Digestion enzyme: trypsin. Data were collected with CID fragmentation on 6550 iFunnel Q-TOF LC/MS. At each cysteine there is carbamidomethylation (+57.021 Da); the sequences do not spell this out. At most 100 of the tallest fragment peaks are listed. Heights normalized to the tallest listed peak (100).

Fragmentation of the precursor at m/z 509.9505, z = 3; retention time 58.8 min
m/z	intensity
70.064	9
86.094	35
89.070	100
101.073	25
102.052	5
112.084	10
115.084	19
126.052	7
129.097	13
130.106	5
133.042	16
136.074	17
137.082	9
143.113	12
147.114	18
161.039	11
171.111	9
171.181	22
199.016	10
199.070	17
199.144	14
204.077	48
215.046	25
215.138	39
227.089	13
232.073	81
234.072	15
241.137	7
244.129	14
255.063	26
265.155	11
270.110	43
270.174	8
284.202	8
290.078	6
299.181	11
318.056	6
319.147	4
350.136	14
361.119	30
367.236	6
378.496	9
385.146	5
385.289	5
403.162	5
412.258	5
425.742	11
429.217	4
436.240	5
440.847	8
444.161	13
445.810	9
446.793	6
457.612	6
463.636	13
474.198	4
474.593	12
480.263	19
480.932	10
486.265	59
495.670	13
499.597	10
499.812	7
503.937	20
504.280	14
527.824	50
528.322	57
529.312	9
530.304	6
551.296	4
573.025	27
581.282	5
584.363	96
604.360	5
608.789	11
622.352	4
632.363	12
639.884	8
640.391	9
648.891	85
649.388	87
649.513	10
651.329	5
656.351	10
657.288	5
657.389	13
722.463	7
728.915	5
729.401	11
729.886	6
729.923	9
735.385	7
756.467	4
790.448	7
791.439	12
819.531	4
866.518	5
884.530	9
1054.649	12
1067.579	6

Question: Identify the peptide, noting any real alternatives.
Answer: ACELGLQVKPWVK
Estimated confidence: 0.99

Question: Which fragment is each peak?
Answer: y1 at 147.114, y4 at 529.312, y4^2 at 265.155, y6 at 756.467, y7 at 884.530, y9 at 1054.649, y9^2 at 527.824, y10^2 at 584.363, y11^2 at 648.891, y12^2 at 728.915, b2 at 232.073, b3 at 361.119, b4 at 474.198, y5-NH3 at 640.391, y11-H2O^2 at 639.884, a2 at 204.077, precursor-H2O^3 at 503.937, precursor-NH3^3 at 504.280, internal CEL at 403.162, immonium P at 70.064, immonium L/I at 86.094, immonium C(cam) at 133.042, y9^2 M+1 at 528.322, y11^2 M+1 at 649.388

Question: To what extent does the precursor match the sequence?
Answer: m/z calculated: 509.9499. Resulting error: +1.1 ppm.

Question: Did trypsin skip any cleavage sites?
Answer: The peptide contains none.

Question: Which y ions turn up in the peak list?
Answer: y1, y4, y6, y7, y9, y10, y11 and y12.